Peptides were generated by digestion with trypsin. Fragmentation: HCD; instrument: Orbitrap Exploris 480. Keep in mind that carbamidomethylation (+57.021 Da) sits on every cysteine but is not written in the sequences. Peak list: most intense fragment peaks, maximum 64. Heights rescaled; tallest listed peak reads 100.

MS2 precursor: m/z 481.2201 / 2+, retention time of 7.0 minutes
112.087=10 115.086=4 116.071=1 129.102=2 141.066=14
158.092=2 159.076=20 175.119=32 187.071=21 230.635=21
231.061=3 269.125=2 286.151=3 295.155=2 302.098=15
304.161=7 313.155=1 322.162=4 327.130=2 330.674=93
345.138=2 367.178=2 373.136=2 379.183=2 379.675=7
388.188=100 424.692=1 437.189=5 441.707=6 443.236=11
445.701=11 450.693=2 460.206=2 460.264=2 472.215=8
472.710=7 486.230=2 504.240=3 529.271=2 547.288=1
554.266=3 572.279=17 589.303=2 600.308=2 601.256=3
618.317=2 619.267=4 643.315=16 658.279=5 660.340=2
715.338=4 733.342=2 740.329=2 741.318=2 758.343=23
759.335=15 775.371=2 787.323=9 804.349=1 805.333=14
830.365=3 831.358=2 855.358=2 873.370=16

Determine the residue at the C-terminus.
It is arginine (R).

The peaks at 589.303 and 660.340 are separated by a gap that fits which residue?
gap=71.037; residue=alanine (A); residue mass=71.037

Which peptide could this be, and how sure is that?
ADDAERER (confidence 99%)

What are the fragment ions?
immonium R-17 112.087, y1-17 158.092, a2 159.076, y1 175.119, b2 187.071, DD internal 231.061, y2-18 286.151, y4^2 295.155, b3 302.098, y2 304.161, y5-17^2 322.162, y5^2 330.674, a4 345.138, b4 373.136, y6-18^2 379.183, y6-17^2 379.675, y6^2 388.188, y7-17^2 437.189, y3-17 443.236, y7^2 445.701, y3 460.264, precursor-18^2 472.215, precursor-17^2 472.710, AERE internal 486.230, y4-17 572.279, y4 589.303, y5-17 643.315, b6 658.279, y5 660.340, y6-17 758.343, y6 775.371, b7 787.323, y7-17 873.370

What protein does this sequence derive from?
Casein kinase I isoform delta (CSNK1D, P48730), residues 301 to 308.